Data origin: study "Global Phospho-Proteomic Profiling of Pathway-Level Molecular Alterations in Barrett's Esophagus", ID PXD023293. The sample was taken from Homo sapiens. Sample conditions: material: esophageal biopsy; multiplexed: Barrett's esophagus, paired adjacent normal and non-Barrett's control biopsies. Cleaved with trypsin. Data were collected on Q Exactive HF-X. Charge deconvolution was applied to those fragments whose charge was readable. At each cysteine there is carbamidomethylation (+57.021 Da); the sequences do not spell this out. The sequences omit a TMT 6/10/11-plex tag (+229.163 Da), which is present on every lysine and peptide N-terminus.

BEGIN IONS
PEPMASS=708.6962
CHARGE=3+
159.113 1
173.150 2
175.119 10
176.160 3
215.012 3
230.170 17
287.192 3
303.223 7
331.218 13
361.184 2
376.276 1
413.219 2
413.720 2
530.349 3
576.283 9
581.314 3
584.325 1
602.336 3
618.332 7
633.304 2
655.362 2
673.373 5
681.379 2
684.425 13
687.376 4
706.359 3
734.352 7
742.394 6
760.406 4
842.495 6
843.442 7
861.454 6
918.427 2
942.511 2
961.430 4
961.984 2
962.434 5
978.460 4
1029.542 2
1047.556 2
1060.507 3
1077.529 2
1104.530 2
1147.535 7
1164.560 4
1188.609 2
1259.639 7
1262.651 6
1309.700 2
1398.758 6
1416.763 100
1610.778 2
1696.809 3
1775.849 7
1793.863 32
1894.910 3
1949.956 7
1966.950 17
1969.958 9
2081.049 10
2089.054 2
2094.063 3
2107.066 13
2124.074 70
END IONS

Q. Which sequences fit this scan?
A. TPSSASTVSVGSSETRGER
Confidence: 99%
Other possibilities: none

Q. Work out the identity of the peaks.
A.
175.119 y1
230.170 intact tag
303.223 a1
331.218 b1
361.184 y3
584.325 b4-H2O
602.336 b4
618.332 y5
655.362 b5-H2O
673.373 b5
742.394 b6-H2O
760.406 b6
843.442 b7-H2O
861.454 b7
942.511 b8-H2O
961.430 y9-NH3
978.460 y9
1029.542 b9-H2O
1047.556 b9
1060.507 y10-NH3
1077.529 y10
1147.535 y11-NH3
1164.560 y11
1696.809 y17
1775.849 y18-H2O
1793.863 y18
1949.956 b18
2124.074 precursor

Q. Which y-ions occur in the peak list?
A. y1, y3, y5, y9, y10, y11, y17 and y18.

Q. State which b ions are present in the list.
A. b1, b4, b5, b6, b7, b9 and b18.